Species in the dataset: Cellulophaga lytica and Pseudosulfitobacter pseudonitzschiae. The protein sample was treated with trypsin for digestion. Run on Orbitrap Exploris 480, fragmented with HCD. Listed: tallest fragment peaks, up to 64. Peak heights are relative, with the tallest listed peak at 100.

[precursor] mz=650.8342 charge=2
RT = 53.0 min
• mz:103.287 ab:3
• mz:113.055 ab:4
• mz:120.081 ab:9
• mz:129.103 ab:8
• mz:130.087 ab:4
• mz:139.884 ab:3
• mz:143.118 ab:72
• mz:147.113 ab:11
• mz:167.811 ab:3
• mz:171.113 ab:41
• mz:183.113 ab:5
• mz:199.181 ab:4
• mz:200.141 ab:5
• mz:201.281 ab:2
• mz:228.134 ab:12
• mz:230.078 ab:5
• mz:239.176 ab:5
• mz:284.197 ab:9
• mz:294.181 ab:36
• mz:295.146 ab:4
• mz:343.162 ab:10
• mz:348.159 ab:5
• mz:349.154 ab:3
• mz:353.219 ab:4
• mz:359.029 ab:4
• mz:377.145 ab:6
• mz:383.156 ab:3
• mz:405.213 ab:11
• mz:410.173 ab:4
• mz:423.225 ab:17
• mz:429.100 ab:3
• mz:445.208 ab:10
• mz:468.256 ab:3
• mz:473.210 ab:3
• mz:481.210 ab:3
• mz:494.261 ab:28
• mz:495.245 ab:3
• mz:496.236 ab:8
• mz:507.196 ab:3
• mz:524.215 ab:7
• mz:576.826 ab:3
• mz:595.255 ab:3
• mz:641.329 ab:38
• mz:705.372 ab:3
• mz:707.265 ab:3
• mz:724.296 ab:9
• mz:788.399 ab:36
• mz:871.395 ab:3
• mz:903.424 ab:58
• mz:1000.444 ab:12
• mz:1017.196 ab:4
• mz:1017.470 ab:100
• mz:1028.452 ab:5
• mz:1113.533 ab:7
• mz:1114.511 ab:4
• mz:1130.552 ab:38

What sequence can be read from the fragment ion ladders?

The precursor has m/z 650.8342 and charge 2+, which gives a neutral mass of 1299.654 Da.

y ions: C-terminus first, starting mass water plus a proton (19.018):
y1 147.113: +128.095 = K
y2 294.181: +147.068 = F
y3 423.225: +129.044 = E
y4 494.261: +71.036 = A
y5 641.329: +147.068 = F
y6 788.399: +147.070 = F
y7 903.424: +115.025 = D
y8 1017.470: +114.046 = N
y9 1130.552: +113.082 = L/I
Gap from the last y ion to MH+: 170.11 = a gap that may be A + V, or G + L/I (this step gives no order)

b series from the N-terminal end, starting value H+ (1.007):
b2 171.113: +170.106 = a gap that may be A + V, or G + L/I (this step gives no order)
b3 284.197: +113.084 = L/I

Reading, N- to C-terminus: <gap 170.106>LNDFFAEFK (unresolved stretches are given as masses). I and L are not distinguished.

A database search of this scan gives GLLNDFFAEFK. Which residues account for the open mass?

Gap 170.106 -> GL (170.106)
Total: 1299.650 Da calculated, 1299.654 Da from the precursor.

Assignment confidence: very strong
Matched peaks: 120.081 is imm(F), 129.103 is y1-H2O, 130.087 is y1-NH3, 143.118 is a2, 147.113 is y1, 171.113 is b2, 200.141 is int LN-CO, 228.134 is int LN, 230.078 is int ND, 284.197 is b3, 294.181 is y2, 295.146 is int FF, 343.162 is int LND, 377.145 is int NDF, 405.213 is y3-H2O, 410.173 is int DFF, 423.225 is y3, 481.210 is int DFFA, 494.261 is y4, 496.236 is b5-NH3, 524.215 is int NDFF, 641.329 is y5, 788.399 is y6, 903.424 is y7, 1000.444 is y8-NH3, 1017.470 is y8, 1113.533 is y9-NH3, 1130.552 is y9